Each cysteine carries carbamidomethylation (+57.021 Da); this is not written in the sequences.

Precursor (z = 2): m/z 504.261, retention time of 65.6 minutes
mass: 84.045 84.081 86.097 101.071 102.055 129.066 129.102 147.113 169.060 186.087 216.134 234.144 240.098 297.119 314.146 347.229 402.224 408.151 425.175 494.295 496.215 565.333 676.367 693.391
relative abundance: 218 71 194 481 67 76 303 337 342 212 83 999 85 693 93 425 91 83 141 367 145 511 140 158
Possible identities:
1. EGQQAFLSK: 0.99
Modified residues: none
Protein match: Cytochrome C (PP_1659, Q88MB5)
Position in protein: 180-188
Protein's organism: Pseudomonas putida
Interpreted peaks: 84.05 (imm. E-H2O), 84.08 (imm. K-NH3), 86.10 (imm. L/I), 101.07 (imm. Q), 102.06 (a_1), 129.10 (y_1-H2O), 147.11 (y_1), 169.06 (b_2-H2O), 186.09 (int(GQ)), 216.13 (y_2-H2O), 234.14 (y_2), 297.12 (b_3-H2O), 314.15 (int(GQQ)), 347.23 (y_3), 402.22 (y_7-H2O(2+)), 425.18 (b_4-H2O), 494.30 (y_4), 496.22 (b_5-H2O), 565.33 (y_5), 676.37 (y_6-NH3), 693.39 (y_6)

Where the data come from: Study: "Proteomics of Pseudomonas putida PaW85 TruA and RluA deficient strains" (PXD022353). The sample material stems from Pseudomonas putida KT2440. The sample: strain: PaW85 (KT2440 isogenic); material: whole cells; genotype: truA deletion; medium: M9 glucose + casamino acids; time: mid-log phase. Protease for the digest: trypsin. The mass spectrometer was LTQ Orbitrap XL.